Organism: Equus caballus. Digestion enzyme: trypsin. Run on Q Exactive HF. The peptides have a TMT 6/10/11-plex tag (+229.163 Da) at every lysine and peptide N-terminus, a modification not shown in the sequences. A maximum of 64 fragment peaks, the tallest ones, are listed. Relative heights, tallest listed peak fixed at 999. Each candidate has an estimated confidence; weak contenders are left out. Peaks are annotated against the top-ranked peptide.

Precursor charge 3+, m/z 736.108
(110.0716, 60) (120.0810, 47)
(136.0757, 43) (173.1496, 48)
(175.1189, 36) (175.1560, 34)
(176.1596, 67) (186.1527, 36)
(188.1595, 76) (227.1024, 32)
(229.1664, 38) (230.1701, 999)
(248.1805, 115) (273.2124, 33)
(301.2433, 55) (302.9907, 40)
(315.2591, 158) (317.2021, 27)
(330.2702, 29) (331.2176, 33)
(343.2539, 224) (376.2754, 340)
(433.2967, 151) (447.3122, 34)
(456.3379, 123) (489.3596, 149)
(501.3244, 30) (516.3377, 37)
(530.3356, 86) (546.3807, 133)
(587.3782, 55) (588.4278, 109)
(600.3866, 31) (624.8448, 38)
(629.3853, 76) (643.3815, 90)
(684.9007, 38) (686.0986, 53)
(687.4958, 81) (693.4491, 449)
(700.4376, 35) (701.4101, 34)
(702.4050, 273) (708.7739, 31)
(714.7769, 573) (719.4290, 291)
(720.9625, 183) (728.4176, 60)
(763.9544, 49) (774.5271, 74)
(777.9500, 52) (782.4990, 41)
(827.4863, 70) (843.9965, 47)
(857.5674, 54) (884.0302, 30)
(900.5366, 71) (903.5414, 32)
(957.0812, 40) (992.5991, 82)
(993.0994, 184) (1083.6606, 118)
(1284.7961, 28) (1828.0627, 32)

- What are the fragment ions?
  230.1701 is whole tag | 714.7769 is precursor-CH4SO³⁺ | 376.2754 is y1 | 702.4050 is b4 | 343.2539 is b1 | 315.2591 is a1 | 489.3596 is y2 | 456.3379 is b2 | 1083.6606 is y8-CH4SO | 588.4278 is y3 | 643.3815 is b7²⁺ | 530.3356 is b5²⁺ | 687.4958 is y4 | 774.5271 is y5 | 587.3782 is b3 | 857.5674 is y6-CH4SO

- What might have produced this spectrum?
  ILMDKPEM(ox)SVVLK
ID confidence: secure, 99%

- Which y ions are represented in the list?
  y1, y2, y3, y4 and y5.

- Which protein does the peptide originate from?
  Aminopeptidase (NPEPPS, A0A5F5PJE0), residues 601 to 613.

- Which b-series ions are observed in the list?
  b1, b2, b3, b4, b5 and b7.